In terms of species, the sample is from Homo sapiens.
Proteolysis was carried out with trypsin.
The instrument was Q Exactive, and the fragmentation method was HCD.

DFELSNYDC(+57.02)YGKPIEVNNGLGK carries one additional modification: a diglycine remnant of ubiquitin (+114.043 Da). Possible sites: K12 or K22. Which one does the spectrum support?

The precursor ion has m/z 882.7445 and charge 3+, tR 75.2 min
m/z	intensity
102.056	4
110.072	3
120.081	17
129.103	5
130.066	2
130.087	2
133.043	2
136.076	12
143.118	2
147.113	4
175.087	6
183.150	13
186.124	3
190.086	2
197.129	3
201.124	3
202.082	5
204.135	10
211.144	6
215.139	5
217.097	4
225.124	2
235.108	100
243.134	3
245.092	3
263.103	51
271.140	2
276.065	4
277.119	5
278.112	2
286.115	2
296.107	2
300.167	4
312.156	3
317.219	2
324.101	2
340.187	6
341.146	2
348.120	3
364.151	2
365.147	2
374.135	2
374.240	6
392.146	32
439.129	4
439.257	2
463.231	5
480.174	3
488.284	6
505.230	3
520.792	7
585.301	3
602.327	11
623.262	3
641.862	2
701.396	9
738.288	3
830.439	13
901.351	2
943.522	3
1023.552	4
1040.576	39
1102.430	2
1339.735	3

y2 at 204.135, y8 at 830.439 and y10 at 1040.576 will fit K12 but will not fit K22. Site: K12. Peptide: DFELSNYDC(+57.02)YGK(+114.04)PIEVNNGLGK.

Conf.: 0.99
Peaks accounted for: 102.056 (imm. E), 120.081 (imm. F), 129.103 (y1-H2O), 130.087 (y1-NH3), 133.043 (imm. C(cam)), 136.076 (imm. Y), 147.113 (y1), 183.150 (internal PI-CO), 186.124 (y2-H2O), 201.124 (internal LS), 202.082 (internal SN), 204.135 (y2), 211.144 (internal PI), 215.139 (internal EL-CO), 225.124 (internal EL-H2O), 235.108 (a2), 243.134 (internal EL), 245.092 (b2-H2O), 263.103 (b2), 276.065 (internal DC(+57.02)), 277.119 (internal FE), 278.112 (internal NY), 286.115 (internal NNG), 296.107 (internal C(+57.02)Y-CO), 300.167 (internal GK(+114.04)), 317.219 (y3), 324.101 (internal C(+57.02)Y), 340.187 (internal PIE), 364.151 (a3), 365.147 (internal SNY), 374.135 (b3-H2O), 374.240 (y4), 392.146 (b3), 439.129 (internal YDC(+57.02)), 439.257 (internal PIEV), 463.231 (internal YGK(+114.04)), 480.174 (internal SNYD), 488.284 (y5), 505.230 (b4), 520.792 (y10 2+), 585.301 (y6-NH3), 602.327 (y6), 623.262 (internal C(+57.02)YGK(+114.04)), 641.862 (y11 2+), 701.396 (y7), 830.439 (y8), 943.522 (y9), 1023.552 (y10-NH3), 1040.576 (y10), 1339.735 (y12)